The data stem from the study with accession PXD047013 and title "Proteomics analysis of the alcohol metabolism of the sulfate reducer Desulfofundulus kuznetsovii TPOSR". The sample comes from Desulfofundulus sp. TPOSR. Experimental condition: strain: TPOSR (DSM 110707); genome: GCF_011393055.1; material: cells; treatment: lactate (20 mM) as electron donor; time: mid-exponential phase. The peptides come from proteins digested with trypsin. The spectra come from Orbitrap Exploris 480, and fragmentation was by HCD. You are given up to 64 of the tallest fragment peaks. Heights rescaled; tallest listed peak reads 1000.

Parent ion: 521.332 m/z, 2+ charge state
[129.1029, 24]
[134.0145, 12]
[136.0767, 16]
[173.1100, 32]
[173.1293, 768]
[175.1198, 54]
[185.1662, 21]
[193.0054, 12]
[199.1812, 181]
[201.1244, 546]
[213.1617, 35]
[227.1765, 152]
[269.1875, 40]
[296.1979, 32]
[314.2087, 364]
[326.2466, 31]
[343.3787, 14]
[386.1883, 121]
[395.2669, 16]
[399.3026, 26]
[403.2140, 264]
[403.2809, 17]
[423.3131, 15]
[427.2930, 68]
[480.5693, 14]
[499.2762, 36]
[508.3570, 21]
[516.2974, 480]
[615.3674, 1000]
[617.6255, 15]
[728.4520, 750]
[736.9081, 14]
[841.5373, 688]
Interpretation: SILLVLPMR (confident)
Modifications: none | Calculated mass: 1040.6416 Da | Explained intensity: 95% | Bond coverage: 6 of 8 | Order taken from the database: S1-I2, P7-M8
Peak annotations:
  175.12 y_1
  403.21 y_3
  516.30 y_4
  615.37 y_5
  728.45 y_6
  841.54 y_7
  201.12 b_2
  314.21 b_3
  427.29 b_4
  386.19 y_3-NH3
  499.28 y_4-NH3
  296.20 b_3-H2O
  508.36 b_5-H2O
  173.13 a_2
  185.17 LV-CO internal
  199.18 IL-CO internal
  213.16 LV internal
  227.18 IL internal
  326.25 LLV internal